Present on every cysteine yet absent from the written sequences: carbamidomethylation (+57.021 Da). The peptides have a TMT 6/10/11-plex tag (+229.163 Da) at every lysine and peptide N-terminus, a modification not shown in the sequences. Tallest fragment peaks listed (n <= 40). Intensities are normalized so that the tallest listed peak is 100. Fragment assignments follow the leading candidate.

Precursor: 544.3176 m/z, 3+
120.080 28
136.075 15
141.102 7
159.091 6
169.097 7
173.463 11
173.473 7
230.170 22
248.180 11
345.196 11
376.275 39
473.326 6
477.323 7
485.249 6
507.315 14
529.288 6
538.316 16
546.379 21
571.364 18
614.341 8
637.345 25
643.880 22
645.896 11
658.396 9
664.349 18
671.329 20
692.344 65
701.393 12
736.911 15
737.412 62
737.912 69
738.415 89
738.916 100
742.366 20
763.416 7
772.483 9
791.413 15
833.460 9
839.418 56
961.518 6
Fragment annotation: 136.075 = imm(Y) | 230.170 = cleaved tag | 345.196 = b1 | 376.275 = y1 | 538.316 = precursor-H2O+++ | 546.379 = y3 | 571.364 = b3 | 643.880 = y9++ | 658.396 = b4
Peptide: DLISLYEGIK with a sodium ion in place of a proton (+21.982 Da) (unlocalised)
Chance of being right: 90%
Protein match: GrpE protein homolog (CTHT_0016060, G0S257); Taxon: Chaetomium thermophilum; Precursor neutral mass: 1629.931 Da

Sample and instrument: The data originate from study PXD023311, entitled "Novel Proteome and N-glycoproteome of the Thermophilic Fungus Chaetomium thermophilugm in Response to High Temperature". Origin (species): Thermochaetoides thermophila. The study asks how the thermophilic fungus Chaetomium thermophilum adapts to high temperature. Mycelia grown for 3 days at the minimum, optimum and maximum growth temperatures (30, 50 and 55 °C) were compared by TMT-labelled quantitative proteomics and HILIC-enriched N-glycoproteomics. Digestion enzyme: trypsin. Tandem mass spectra were obtained on Q Exactive Plus by means of HCD fragmentation.